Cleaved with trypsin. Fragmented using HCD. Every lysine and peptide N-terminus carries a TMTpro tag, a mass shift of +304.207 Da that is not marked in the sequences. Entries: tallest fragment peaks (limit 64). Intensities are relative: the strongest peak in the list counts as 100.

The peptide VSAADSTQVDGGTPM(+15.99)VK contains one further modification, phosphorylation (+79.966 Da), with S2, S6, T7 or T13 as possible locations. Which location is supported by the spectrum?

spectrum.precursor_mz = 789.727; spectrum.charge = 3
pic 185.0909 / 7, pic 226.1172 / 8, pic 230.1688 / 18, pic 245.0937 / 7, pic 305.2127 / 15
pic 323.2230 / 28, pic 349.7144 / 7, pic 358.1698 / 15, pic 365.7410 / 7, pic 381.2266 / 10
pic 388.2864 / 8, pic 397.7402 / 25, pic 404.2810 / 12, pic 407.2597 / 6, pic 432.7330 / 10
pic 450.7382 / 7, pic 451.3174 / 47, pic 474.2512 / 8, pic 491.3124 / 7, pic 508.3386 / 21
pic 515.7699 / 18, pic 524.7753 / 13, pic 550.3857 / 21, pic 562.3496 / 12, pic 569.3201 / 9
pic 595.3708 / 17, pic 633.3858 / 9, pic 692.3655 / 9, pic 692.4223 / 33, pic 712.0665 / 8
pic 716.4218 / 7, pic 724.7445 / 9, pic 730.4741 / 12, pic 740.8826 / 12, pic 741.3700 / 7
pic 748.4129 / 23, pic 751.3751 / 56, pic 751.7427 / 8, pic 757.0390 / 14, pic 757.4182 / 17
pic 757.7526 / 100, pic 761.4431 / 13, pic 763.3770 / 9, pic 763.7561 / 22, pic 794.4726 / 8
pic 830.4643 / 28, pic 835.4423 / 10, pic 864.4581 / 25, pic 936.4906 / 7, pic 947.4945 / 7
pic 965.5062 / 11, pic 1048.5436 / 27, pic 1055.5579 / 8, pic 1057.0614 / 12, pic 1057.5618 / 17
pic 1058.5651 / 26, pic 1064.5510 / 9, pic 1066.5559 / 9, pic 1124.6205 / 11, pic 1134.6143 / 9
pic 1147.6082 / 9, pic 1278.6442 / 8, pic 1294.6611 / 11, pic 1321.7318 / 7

The position is T13, as in VSAADSTQVDGGT(+79.97)PM(+15.99)VK. Evidence: b7 at 936.4906, b8 at 1064.5510 and b10 at 1278.6442. Fits T13. Does not fit T7. Take b6 at 835.4423, b8 at 1064.5510 and b10 at 1278.6442: this evidence fits T13 and not S6. There is a fit between b3 at 562.3496, b5 at 748.4129 and b6 at 835.4423 and T13, and none between b3 at 562.3496, b5 at 748.4129 and b6 at 835.4423 and S2.

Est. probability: 99%
Peaks accounted for: 305.2127 is whole tag, 365.7410 is y4-CH4SO 2+, 397.7402 is y4 2+, 404.2810 is b1, 451.3174 is y1, 491.3124 is b2, 550.3857 is y2, 562.3496 is b3, 633.3858 is b4, 730.4741 is y4-CH4SO, 748.4129 is b5, 794.4726 is y4, 835.4423 is b6, 936.4906 is b7, 1064.5510 is b8, 1278.6442 is b10